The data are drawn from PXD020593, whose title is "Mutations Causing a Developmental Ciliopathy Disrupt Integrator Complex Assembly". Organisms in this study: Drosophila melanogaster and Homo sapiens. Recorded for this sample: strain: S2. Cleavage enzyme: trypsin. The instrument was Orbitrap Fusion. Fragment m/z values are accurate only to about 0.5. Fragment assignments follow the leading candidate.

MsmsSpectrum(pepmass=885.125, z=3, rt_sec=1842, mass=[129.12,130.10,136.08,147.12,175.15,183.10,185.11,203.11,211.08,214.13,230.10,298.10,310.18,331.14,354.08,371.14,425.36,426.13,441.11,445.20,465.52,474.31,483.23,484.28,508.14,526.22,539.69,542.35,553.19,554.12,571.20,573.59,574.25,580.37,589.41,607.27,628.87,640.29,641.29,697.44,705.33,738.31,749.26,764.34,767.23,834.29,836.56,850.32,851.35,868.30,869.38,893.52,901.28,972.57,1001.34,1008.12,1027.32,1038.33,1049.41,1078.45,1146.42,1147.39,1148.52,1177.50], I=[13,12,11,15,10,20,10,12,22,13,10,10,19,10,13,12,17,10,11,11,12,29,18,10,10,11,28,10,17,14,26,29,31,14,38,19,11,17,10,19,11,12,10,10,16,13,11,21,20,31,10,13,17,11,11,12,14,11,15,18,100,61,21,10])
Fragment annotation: 147.12: y1 +K; 445.20: y4 +QAV; 574.25: y5 +E; 705.33: y6 +M; 834.29: y7 +E; 1049.41: y9 +SQ; 1146.42: y10 +P; 893.52: y16++; 371.14: b3 +QLE; 571.20: b5 +VT; 767.23: b7 +PV; 868.30: b8 +T; 1078.45: b10 +PI; 1177.50: b11 +V; 589.41: b11++; 354.08: b3-NH3; 553.19: b5-H2O; 749.26: b7-H2O; 850.32: b8-H2O; 214.13: a2; 869.38: b8 isotope; 1147.39: y10 isotope
Best hit: QLEVTPVTPIVMAQPSQEMEQAVK [very high]
Elemental formula: C115H193N29O38S2; Explained intensity: 45%; Bond coverage: 13 of 23; Protein's organism: Drosophila melanogaster; Observed mass: 2652.353 Da; Residues whose order the peaks leave open: Q1-E3, V4-T5, P6-V7, P9-I10, M12-Q14, S16-Q17, Q21-V23